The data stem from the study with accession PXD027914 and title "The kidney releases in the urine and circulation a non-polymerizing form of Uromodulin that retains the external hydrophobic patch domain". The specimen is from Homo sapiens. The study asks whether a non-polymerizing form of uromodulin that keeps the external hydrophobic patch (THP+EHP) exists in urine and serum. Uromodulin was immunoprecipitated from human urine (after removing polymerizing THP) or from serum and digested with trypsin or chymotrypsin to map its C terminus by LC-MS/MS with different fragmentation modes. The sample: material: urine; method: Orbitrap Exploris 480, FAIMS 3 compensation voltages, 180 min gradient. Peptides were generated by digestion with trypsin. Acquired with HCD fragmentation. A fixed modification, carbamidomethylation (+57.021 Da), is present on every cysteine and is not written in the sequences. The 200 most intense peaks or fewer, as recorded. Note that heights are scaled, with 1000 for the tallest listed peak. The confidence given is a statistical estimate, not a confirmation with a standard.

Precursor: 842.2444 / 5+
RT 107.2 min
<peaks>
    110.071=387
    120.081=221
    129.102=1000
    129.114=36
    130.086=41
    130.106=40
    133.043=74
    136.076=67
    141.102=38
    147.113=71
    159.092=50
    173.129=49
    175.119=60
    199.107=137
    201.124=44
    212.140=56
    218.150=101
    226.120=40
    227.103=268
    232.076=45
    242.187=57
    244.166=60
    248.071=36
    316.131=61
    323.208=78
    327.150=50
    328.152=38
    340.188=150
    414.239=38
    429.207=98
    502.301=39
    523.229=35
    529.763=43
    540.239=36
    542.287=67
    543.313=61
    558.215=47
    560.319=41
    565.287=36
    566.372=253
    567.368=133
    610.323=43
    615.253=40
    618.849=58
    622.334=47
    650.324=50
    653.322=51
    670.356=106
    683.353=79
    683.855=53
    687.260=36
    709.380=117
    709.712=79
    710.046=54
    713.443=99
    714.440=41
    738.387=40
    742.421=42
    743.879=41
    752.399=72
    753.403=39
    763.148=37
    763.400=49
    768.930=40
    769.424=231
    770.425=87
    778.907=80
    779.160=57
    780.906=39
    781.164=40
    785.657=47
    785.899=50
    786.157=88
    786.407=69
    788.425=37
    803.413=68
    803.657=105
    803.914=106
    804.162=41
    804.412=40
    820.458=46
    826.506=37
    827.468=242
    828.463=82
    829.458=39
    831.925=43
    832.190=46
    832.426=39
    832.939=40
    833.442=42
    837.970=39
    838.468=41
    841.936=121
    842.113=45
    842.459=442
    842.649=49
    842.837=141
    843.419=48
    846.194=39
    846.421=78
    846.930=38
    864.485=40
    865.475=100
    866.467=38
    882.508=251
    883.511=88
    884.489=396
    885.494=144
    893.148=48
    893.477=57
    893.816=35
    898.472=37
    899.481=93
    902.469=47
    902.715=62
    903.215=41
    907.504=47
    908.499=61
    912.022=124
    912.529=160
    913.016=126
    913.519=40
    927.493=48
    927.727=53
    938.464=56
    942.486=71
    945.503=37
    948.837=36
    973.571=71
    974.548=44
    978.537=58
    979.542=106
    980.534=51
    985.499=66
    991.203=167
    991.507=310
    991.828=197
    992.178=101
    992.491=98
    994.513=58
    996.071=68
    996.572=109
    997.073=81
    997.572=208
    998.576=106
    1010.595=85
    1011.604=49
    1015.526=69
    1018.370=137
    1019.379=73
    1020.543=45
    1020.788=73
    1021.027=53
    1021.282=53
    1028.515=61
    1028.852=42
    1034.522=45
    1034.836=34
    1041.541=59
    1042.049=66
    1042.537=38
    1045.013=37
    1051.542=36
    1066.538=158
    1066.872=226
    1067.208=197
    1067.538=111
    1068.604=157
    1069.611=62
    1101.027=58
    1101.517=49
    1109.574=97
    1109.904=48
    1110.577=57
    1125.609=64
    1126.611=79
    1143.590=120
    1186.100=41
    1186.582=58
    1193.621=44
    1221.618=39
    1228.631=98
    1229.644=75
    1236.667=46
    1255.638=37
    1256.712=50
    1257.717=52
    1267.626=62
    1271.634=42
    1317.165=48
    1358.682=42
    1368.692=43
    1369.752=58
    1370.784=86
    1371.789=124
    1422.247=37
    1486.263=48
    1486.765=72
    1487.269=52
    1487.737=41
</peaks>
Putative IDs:
1. KNADLQVLKPEPELVYEDLRGSVTFHCALGPEVANVAK (prob. 0.90)
Elemental formula: C187H300N50O58S; Matched intensity: 42%; Backbone bonds with an ion: 19 of 37; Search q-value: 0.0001; Order taken from the database: K1-D4, P10-E11, P12-V15, Y16-D18, L19-V23, T24-F25, P31-V33, A34-V36
Identified fragments: immonium H = 110.071; immonium F = 120.081; y(1)-H2O = 129.102; immonium R = 129.114; y(1)-NH3 = 130.086; y(1)-H2O isotope = 130.106; immonium C(cam) = 133.043; immonium Y = 136.076; y(1) = 147.113; y(2)-NH3 = 201.124; y(2) = 218.150; b(2)-NH3 = 226.120; internal PEL = 340.188; y(8)++ = 414.239; b(4) = 429.207; y(5) = 502.301; b(5) = 542.287; internal PEVANV = 610.323; b(11)++ = 618.849; b(6)-NH3 = 653.322; b(6) = 670.356; y(13)++ = 683.353; y(13)++ isotope = 683.855; y(20)+++ = 709.380; y(20)+++ isotope = 709.712; y(20)+++ 2nd isotope = 710.046; b(7)-NH3 = 752.399; b(7)-NH3 isotope = 753.403; b(7) = 769.424; b(7) isotope = 770.425; y(8) = 827.468; b(15)++ = 837.970; b(15)++ isotope = 838.468; b(8)-H2O = 864.485; b(23)+++ = 865.475; y(9)-H2O = 866.467; b(8) = 882.508; b(8) isotope = 883.511; y(9) = 884.489; y(9) isotope = 885.494; y(10)-H2O = 979.542; y(10) = 997.572; y(10) isotope = 998.576; b(9) = 1010.595; b(9) isotope = 1011.604; b(18)++ = 1041.541; b(18)++ isotope = 1042.049; y(29)+++ = 1066.538; y(29)+++ isotope = 1066.872; y(29)+++ 2nd isotope = 1067.208; y(29)+++ 3rd isotope = 1067.538; y(11) = 1068.604; y(11) isotope = 1069.611; y(12) = 1228.631; y(12) isotope = 1229.644; y(27)++ = 1486.263; y(27)++ isotope = 1486.765; y(27)++ 2nd isotope = 1487.269